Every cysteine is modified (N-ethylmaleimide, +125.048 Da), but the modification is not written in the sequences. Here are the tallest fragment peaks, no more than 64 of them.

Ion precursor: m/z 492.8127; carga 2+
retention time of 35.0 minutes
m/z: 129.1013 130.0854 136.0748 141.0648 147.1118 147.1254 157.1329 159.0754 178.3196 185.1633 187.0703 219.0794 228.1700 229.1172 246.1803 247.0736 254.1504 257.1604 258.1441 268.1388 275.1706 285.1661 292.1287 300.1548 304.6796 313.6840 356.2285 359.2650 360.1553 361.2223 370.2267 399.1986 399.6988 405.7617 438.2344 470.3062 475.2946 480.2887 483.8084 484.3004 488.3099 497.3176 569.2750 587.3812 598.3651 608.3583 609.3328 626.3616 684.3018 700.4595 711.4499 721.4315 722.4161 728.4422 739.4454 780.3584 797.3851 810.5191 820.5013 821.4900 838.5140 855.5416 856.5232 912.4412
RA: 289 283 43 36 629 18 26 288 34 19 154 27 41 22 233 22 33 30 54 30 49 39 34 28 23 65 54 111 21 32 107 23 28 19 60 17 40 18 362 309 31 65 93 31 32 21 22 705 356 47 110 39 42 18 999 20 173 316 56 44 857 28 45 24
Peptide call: QRIVELVK
ID confidence: 99%
Close rivals: none
Mods: none
Monoisotopic mass: 983.6128 Da
Precursor mass error: -1.9 ppm
Matched intensity: 76%
Bonds covered: 6 of 7
Observed mass: 983.611 Da
Stretches of unproven order: Q1-R2
Peak annotations:
| m/z | ion |
|---|---|
| 129.1013 | y1-H2O |
| 130.0854 | y1-NH3 |
| 147.1118 | y1 |
| 228.1700 | y2-H2O |
| 229.1172 | internal VE |
| 246.1803 | y2 |
| 268.1388 | b2-NH3 |
| 285.1661 | b2 |
| 304.6796 | b5-H2O++ |
| 313.6840 | b5++ |
| 359.2650 | y3 |
| 361.2223 | b6-H2O++ |
| 370.2267 | b6++ |
| 480.2887 | b4-NH3 |
| 483.8084 | precursor-H2O++ |
| 484.3004 | precursor-NH3++ |
| 488.3099 | y4 |
| 497.3176 | b4 |
| 587.3812 | y5 |
| 598.3651 | a5 |
| 609.3328 | b5-NH3 |
| 626.3616 | b5 |
| 700.4595 | y6 |
| 711.4499 | a6 |
| 721.4315 | b6-H2O |
| 722.4161 | b6-NH3 |
| 739.4454 | b6 |
| 810.5191 | a7 |
| 820.5013 | b7-H2O |
| 821.4900 | b7-NH3 |
| 838.5140 | b7 |
Looks chimeric with: DAIDMYQK (2+), giving b2 187.0703, y2 275.1706, b3 300.1548, y3 438.2344, y4 569.2750, y5 684.3018, y6 797.3851

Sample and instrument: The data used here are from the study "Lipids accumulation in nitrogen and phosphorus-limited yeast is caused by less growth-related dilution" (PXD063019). Organisms in this study: Yarrowia lipolytica and Rhodotorula toruloides. Proteolytic enzyme: trypsin. Fragmentation: HCD.